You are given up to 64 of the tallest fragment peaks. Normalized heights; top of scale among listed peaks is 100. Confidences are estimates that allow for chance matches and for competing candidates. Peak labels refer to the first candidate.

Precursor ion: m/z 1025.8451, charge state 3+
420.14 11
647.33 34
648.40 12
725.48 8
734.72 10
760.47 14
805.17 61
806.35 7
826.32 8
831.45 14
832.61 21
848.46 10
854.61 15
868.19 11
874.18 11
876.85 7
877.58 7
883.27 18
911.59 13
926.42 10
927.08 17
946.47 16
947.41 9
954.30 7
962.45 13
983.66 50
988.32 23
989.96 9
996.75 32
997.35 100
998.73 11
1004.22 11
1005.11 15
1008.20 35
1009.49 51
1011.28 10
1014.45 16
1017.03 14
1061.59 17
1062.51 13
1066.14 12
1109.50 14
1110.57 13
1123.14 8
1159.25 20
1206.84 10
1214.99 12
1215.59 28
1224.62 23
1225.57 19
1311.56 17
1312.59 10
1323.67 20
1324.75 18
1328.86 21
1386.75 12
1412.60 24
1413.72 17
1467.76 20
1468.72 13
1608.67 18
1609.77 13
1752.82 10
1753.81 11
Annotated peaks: 420.14 = y4 | 647.33 = y6 | 760.47 = y7 | 831.45 = y8 | 946.47 = y9 | 1109.50 = y10 | 1311.56 = y12 | 1412.60 = y13 | 1608.67 = y15 | 805.17 = y15²⁺ | 848.46 = y16²⁺ | 1752.82 = y17 | 876.85 = y17²⁺ | 1008.20 = y19²⁺ | 962.45 = b10 | 1061.59 = b11 | 1323.67 = b13 | 1467.76 = b15 | 734.72 = b15²⁺ | 832.61 = b17²⁺ | 883.27 = b18²⁺ | 983.66 = b20²⁺ | 1123.14 = b22²⁺ | 1215.59 = b24²⁺ | 1328.86 = b26²⁺ | 725.48 = b15-H2O²⁺ | 874.18 = b18-H2O²⁺ | 926.42 = y18²⁺ or b19²⁺ | 1224.62 = b12 or y11 | 648.40 = y6 iso1 | 947.41 = y9 iso1 | 1062.51 = b11 iso1 | 1110.57 = y10 iso1 | 1312.59 = y12 iso1 | 1324.75 = b13 iso1 | 1413.72 = y13 iso1 | 1468.72 = b15 iso1 | 1609.77 = y15 iso1 | 1753.81 = y17 iso1
Peptide: GGVPMIHGNVVYVGSPVTSDYDAINLDTGK (0.99)
Chemical formula: C135H211N35O45S
Precursor mass error: +3.8 ppm
Matched intensity: 60%
Backbone bonds with an ion: 13 of 29
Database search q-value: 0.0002

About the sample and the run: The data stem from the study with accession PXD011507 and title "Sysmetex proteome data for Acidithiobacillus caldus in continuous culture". The material is from Acidithiobacillus caldus. The sample: strain: DSM 8584; genome: GCF_000175575.2; setting: axenic continuous culture, 38 °C; medium: Mackintosh basal salt medium with 5 mM potassium tetrathionate, pH 2.0. Protease used: trypsin. MS2 spectra: CID, acquired on LTQ Orbitrap Elite. Fragments were measured at unit resolution, so match them within 0.5 m/z.